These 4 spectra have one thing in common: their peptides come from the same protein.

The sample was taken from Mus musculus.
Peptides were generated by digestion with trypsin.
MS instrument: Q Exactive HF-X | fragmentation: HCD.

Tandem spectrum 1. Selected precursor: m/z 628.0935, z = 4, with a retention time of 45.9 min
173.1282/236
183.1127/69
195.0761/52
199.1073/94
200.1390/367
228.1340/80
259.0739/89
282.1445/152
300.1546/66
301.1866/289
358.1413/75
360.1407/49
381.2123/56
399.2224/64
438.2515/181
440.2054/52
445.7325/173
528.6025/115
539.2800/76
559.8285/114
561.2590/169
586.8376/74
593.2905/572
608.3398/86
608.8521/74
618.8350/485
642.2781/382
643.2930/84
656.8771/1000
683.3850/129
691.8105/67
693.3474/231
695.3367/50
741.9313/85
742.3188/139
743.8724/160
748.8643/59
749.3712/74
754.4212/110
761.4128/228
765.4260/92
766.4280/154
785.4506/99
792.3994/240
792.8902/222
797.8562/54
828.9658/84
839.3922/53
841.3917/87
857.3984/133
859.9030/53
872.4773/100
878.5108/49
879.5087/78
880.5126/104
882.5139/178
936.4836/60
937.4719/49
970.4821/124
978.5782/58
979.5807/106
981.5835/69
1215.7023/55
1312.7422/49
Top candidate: NLPPSGTVSSSGIPPHVKAPVSQPR
Chance of being right: 0.99
Explained peaks:
683.3850 → y6
754.4212 → y7
882.5139 → y8
981.5835 → y9
559.8285 → y10^2+
1215.7023 → y11
1312.7422 → y12
656.8771 → y12^2+
438.2515 → y12^3+
741.9313 → y14^2+
785.4506 → y15^2+
828.9658 → y16^2+
872.4773 → y17^2+
761.4128 → y23^3+
228.1340 → b2
200.1390 → a2
282.1445 → PPS internal
539.2800 → PPSGTV internal

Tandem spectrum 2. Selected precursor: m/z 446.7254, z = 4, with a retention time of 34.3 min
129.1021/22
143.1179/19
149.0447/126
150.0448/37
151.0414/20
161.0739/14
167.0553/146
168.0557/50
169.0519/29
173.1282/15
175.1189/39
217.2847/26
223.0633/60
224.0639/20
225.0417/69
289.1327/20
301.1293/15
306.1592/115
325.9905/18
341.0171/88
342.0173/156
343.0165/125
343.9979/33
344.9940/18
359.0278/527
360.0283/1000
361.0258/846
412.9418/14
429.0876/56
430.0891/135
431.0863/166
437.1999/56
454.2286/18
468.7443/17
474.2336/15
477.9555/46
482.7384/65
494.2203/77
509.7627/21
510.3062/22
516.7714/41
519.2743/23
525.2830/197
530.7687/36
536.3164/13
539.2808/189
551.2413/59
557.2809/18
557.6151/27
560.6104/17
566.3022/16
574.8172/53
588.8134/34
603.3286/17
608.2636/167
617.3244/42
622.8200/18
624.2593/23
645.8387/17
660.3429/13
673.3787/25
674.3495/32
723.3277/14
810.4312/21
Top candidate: NDRGPGGPRGIVGGGMMR
Chance of being right: 0.99
Explained peaks:
175.1189 → y1
306.1592 → y2
437.1999 → y3
494.2203 → y4
551.2413 → y5
608.2636 → y6
622.8200 → y13^2+
557.2809 → y17^3+
454.2286 → b9^2+
482.7384 → b10^2+
539.2808 → b11^2+
588.8134 → b12^2+
617.3244 → b13^2+
645.8387 → b14^2+
674.3495 → b15^2+
289.1327 → y2-17
530.7687 → b11-17^2+
557.6151 → y17^3+ M+1

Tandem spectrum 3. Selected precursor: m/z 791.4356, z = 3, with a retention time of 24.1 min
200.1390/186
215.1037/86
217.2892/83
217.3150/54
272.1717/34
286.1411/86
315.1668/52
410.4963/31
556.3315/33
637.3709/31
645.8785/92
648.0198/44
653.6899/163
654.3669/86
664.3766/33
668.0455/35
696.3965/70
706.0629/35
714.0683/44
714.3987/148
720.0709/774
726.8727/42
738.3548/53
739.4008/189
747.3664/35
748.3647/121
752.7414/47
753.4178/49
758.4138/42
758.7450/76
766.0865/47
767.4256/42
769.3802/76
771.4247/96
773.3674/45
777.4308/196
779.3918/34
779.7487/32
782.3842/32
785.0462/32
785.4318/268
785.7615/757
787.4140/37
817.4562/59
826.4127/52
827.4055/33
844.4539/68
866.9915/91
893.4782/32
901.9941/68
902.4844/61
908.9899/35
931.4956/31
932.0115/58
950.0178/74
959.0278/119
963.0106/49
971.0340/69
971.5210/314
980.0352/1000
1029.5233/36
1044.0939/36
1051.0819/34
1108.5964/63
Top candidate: VDAKPEVQSQPPRVREQRPR
Chance of being right: 0.99
Explained peaks:
272.1717 → y2
556.3315 → y4
645.8785 → y10^2+
753.4178 → y12^2+
817.4562 → y13^2+
866.9915 → y14^2+
931.4956 → y15^2+
980.0352 → y16^2+
1044.0939 → y17^2+
696.3965 → y17^3+
720.0709 → y18^3+
758.4138 → y19^3+
215.1037 → b2
286.1411 → b3
739.4008 → b7
844.4539 → b15^2+
908.9899 → b16^2+
1051.0819 → b18^2+
637.3709 → y10-17^2+
971.0340 → y16-18^2+
971.5210 → y16-17^2+
785.4318 → precursor-18^3+
785.7615 → precursor-17^3+
200.1390 → AK internal
315.1668 → DAK internal
758.7450 → y19^3+ M+1

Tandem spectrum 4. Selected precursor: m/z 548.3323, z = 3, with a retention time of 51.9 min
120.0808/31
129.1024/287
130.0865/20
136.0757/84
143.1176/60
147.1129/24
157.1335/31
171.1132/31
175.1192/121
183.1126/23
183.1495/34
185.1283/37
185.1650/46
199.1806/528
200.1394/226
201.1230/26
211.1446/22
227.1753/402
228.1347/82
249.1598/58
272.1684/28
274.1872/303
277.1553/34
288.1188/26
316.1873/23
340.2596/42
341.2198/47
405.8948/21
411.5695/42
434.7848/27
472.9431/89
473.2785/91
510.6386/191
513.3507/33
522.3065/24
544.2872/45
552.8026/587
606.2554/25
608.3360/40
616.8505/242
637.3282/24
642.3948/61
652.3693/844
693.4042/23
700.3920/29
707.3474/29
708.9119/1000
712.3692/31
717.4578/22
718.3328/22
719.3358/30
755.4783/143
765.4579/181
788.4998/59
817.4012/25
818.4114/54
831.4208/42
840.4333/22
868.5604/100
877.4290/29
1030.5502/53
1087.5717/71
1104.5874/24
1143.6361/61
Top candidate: ILIAKPIMFRGEVR
Chance of being right: 0.99
Explained peaks:
175.1192 → y1
274.1872 → y2
552.8026 → y9^2+
616.8505 → y10^2+
652.3693 → y11^2+
708.9119 → y12^2+
472.9431 → y12^3+
765.4579 → y13^2+
510.6386 → y13^3+
227.1753 → b2
340.2596 → b3
877.4290 → y7-17
1087.5717 → y9-17
544.2872 → y9-17^2+
608.3360 → y10-17^2+
700.3920 → y12-17^2+
199.1806 → a2
157.1335 → IA-28 internal
183.1495 → PI-28 internal
185.1283 → IA internal
200.1394 → AK internal
211.1446 → PI internal
120.0808 → imm. F
473.2785 → y12^3+ M+1
Further peaks fit a co-eluting peptide: NLILELKPR/2 at m/z 548.35, with b2 228.1347, b3 341.2198, y4 513.3507, y5 642.3948, y6 755.4783, y7 868.5604

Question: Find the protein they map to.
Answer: Ras GTPase-activating protein-binding protein 2 (G3bp2, P97379).

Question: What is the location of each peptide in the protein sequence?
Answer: NLPPSGTVSSSGIPPHVKAPVSQPR (253-277), VDAKPEVQSQPPRVREQRPR (278-297), ILIAKPIMFRGEVR (388-401), NDRGPGGPRGIVGGGMMR (430-447).

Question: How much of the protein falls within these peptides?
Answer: 16% of the sequence (77 out of 482 residues).